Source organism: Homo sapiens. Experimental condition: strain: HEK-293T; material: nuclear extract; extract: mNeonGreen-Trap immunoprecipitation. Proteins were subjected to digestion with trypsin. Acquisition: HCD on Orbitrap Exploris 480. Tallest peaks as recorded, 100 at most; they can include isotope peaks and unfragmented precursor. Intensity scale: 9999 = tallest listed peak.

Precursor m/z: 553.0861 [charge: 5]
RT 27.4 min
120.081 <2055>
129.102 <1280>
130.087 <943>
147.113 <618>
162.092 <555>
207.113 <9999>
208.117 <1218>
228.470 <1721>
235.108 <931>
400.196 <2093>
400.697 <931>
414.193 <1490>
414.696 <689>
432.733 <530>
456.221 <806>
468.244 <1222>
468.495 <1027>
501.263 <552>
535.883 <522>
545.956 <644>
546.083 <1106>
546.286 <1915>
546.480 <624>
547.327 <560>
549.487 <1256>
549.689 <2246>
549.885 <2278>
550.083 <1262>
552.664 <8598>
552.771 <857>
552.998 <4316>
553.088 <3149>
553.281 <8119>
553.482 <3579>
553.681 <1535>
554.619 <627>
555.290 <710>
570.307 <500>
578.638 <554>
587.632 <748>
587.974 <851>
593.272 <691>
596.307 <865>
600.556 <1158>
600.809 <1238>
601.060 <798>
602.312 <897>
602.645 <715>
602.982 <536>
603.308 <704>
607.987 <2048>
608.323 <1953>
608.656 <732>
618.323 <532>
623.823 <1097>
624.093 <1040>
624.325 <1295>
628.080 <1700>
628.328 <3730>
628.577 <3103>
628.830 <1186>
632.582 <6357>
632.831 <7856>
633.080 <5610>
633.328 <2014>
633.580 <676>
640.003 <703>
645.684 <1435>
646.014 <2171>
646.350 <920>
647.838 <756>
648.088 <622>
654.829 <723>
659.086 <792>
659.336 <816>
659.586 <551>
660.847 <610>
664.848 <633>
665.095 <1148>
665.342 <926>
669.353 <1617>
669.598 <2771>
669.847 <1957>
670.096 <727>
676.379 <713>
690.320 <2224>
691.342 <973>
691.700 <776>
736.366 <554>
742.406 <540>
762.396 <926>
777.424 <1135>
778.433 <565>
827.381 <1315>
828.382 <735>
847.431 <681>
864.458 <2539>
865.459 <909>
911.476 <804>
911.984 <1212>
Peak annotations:
immonium F	120.08
y1-H2O	129.10
y1-NH3	130.09
y1	147.11
a2	207.11
a2 iso1	208.12
b2	235.11
b7++	414.19
b7++ iso1	414.70
y7++	432.73
internal SRPD	456.22
y8++	501.26
parent-H2O^5	549.49
parent-H2O^5 iso1	549.69
parent-H2O^5 iso2	549.89
parent-H2O^5 iso3	550.08
parent^5	553.09
b15+++	587.63
y15+++	607.99
y15+++ iso1	608.32
y15+++ iso2	608.66
y16+++	645.68
y16+++ iso1	646.01
y16+++ iso2	646.35
y5	676.38
b6	690.32
y12++	742.41
y6	777.42
y6 iso1	778.43
b7	827.38
b7 iso1	828.38
y7-NH3	847.43
y7	864.46
y7 iso1	865.46
y15++	911.48
y15++ iso1	911.98
Sequence: SFSRPDHLNSHVRQVHSTERPFK, very high
Modified residues: none | Error: -0.6 ppm | Explained intensity: 34% | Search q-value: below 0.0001 | Protein match: Myc-associated zinc finger protein (MAZ, P56270) | Protein positions: 345-367 | Species: Homo sapiens | Residues the ladder does not order: S1-F2, S3-D6, N9-H11, V12-V15, E19-F22